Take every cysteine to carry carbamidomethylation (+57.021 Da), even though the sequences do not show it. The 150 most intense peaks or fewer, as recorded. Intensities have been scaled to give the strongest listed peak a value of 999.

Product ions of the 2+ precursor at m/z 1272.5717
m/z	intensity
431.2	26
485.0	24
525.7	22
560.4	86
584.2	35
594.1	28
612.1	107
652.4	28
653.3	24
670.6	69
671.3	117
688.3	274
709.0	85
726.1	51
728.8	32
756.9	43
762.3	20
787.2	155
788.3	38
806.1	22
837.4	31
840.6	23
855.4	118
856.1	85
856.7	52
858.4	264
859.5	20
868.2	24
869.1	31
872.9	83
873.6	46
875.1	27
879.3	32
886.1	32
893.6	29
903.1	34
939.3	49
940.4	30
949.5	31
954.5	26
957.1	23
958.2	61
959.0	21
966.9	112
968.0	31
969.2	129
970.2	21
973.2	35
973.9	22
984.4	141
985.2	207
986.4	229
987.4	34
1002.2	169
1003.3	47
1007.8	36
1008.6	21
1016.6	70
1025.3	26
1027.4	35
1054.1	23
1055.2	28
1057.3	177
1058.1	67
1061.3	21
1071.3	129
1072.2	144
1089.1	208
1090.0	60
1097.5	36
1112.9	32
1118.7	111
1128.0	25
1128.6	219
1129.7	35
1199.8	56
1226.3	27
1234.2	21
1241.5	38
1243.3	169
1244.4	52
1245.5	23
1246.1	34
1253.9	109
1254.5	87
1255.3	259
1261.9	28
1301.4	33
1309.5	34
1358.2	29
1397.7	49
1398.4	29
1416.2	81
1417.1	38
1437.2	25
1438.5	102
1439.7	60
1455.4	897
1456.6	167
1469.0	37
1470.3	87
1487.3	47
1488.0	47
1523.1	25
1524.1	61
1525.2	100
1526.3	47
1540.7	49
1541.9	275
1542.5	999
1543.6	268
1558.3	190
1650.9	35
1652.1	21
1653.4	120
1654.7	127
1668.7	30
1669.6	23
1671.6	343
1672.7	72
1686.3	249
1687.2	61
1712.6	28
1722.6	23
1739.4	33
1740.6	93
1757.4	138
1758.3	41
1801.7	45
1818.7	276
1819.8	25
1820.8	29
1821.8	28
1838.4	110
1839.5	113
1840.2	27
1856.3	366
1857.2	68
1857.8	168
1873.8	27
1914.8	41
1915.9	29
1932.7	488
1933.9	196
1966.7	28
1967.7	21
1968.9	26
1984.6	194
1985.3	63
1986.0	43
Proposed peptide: unidentified
Precursor neutral mass: 2543.129 Da

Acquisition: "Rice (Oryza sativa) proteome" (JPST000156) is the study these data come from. This one is from Oryza sativa. Tryptic digests of cultured rice cell proteins, optionally fractionated by SCX or IEF; nanoLC-MS/MS on an LTQ Orbitrap hybrid ion trap-orbitrap. Conditions of this sample: material: undifferentiated cultured cells; extract: tryptic digest; fraction: SCX flow-through. Protease for the digest: trypsin. MS/MS on LTQ Orbitrap, fragmentation by CID. MS2 resolution: low (0.5 m/z tolerance).